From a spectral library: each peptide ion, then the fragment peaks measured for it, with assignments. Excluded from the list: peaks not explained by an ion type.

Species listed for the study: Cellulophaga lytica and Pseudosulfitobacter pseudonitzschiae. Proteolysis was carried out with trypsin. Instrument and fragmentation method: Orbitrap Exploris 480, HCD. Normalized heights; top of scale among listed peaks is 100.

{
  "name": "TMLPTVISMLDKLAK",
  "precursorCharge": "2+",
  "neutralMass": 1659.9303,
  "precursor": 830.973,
  "peaks": [[171.11, 7, "internal-PT-CO"], [181.10, 6, "internal-PT-H2O"], [199.11, 10, "internal-PT"], [205.10, 35, "a2"], [218.15, 6, "y2"], [233.10, 74, "b2"], [280.16, 10, "internal-PTV-H2O"], [298.18, 12, "internal-PTV"], [346.18, 12, "b3"], [411.26, 9, "internal-LPTV"], [459.33, 10, "y4"], [559.34, 6, "y10^2+"], [574.36, 7, "y5"], [625.33, 6, "b6-H2O"], [649.38, 11, "y12-H2O^2+"], [658.39, 100, "y12^2+"], [714.93, 30, "y13^2+"], [818.48, 9, "y7"], [905.51, 48, "y8"], [1018.60, 50, "y9"], [1117.67, 19, "y10"], [1218.71, 19, "y11"], [1315.77, 94, "y12"]]
}
Chance of being right: 99%

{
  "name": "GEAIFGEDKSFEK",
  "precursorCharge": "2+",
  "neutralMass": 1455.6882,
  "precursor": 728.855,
  "peaks": [[120.08, 8, "immonium F"], [129.10, 12, "y1-H2O"], [130.09, 5, "y1-NH3"], [147.11, 11, "y1"], [159.08, 7, "a2"], [187.07, 30, "b2"], [258.11, 78, "b3"], [258.14, 4, "y2-H2O"], [343.20, 17, "a4"], [371.19, 14, "b4"], [423.22, 3, "y3"], [510.26, 9, "y4"], [543.76, 28, "y9^2+"], [600.30, 14, "y10^2+"], [635.82, 16, "y11^2+"], [638.35, 11, "y5"], [719.84, 4, "parent-H2O^2+"], [753.38, 8, "y6"], [882.42, 7, "y7"], [921.43, 4, "y8-H2O"], [939.44, 64, "y8"], [1068.50, 8, "y9-H2O"], [1086.51, 100, "y9"], [1199.59, 10, "y10"], [1270.63, 8, "y11"], [1310.59, 4, "b12"]]
}
Chance of being right: 99%

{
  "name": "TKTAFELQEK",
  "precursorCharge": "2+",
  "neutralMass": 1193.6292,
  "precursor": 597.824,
  "peaks": [[120.08, 3, "immonium F"], [129.10, 100, "y1-H2O"], [130.09, 4, "y1-NH3"], [147.11, 9, "y1"], [212.14, 9, "b2-H2O"], [230.15, 42, "b2"], [258.14, 6, "y2-H2O"], [276.16, 4, "y2"], [313.19, 3, "b3-H2O"], [331.20, 9, "b3"], [386.20, 4, "y3-H2O"], [387.19, 4, "y3-NH3"], [404.21, 6, "y3"], [449.20, 4, "internal-TAFE"], [517.30, 10, "y4"], [547.30, 12, "y9^2+"], [588.82, 15, "parent-H2O^2+"], [646.34, 8, "y5"], [793.41, 22, "y6"], [864.45, 30, "y7"], [947.49, 15, "y8-H2O"], [965.50, 94, "y8"]]
}
Chance of being right: 99%

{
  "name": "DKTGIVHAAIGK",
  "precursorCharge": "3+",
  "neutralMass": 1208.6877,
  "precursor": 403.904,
  "peaks": [[110.07, 32, "immonium H"], [129.10, 100, "y1-H2O"], [130.09, 29, "y1-NH3"], [147.11, 37, "y1"], [204.13, 25, "y2"], [226.12, 17, "b2-H2O"], [244.13, 11, "b2"], [272.16, 9, "internal-TGI"], [298.68, 21, "y6^2+"], [317.22, 8, "y3"], [348.21, 13, "y7^2+"], [365.56, 9, "y11^3+"], [376.21, 11, "b7^2+"], [388.26, 16, "y4"], [397.90, 10, "parent-H2O^3+"], [398.23, 12, "parent-NH3^3+"], [411.73, 8, "b8^2+"], [433.27, 24, "y9^2+"], [459.29, 32, "y5"], [483.79, 40, "y10^2+"], [579.33, 17, "y6-NH3"], [596.35, 33, "y6"], [614.35, 9, "b6"], [695.42, 22, "y7"]]
}
Chance of being right: 99%